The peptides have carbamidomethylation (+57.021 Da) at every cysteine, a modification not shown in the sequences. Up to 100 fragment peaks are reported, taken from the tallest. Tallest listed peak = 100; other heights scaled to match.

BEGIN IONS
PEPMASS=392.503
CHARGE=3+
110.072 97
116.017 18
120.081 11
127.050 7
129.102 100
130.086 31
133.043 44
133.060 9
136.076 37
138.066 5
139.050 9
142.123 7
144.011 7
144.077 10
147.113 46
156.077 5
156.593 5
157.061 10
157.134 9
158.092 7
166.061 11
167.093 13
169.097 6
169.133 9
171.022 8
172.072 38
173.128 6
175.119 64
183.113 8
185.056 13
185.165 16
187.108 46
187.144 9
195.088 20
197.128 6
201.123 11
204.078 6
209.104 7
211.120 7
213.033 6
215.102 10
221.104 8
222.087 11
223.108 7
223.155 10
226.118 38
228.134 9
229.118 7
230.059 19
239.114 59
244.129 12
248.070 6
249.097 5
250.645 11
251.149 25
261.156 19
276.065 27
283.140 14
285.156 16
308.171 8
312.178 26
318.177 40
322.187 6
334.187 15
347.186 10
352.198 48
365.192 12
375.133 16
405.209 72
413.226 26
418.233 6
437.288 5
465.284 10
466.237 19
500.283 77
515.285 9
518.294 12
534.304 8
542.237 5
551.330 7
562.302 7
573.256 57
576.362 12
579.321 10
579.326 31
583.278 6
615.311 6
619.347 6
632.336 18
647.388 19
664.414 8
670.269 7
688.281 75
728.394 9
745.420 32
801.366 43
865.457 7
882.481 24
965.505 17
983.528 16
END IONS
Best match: CDVLDCTHR
Certainty: high
Competing matches: none close
Modified residues: only the fixed ones; Elemental formula: C45H74N16O17S2; Monoisotopic mass: 1174.4859 Da; Cleavages seen: 7 of 8; Neutral mass: 1174.487 Da
Peak assignments: imm H 110.072 | a1 133.043 | y2++ 156.593 | y1-NH3 158.092 | y1 175.119 | a2 248.070 | b2 276.065 | y2 312.178 | b3 375.133 | y3 413.226 | y4 573.256 | y5-H2O 670.269 | y5 688.281 | y6 801.366

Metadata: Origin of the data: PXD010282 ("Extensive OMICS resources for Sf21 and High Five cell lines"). Organisms in this study: Spodoptera frugiperda and Trichoplusia ni. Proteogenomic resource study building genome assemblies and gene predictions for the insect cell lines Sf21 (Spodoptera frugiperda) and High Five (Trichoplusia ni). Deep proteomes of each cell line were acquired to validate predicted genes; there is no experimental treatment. Conditions of this sample: strain: Sf21; material: cells; extract: tryptic peptides, high pH reversed-phase prefractionated; method: MaxQuant Andromeda peak list, HCD FTMS. The peptides come from proteins digested with trypsin. Multiply charged fragments may be listed at their singly charged m/z, since the data were charge-deconvoluted.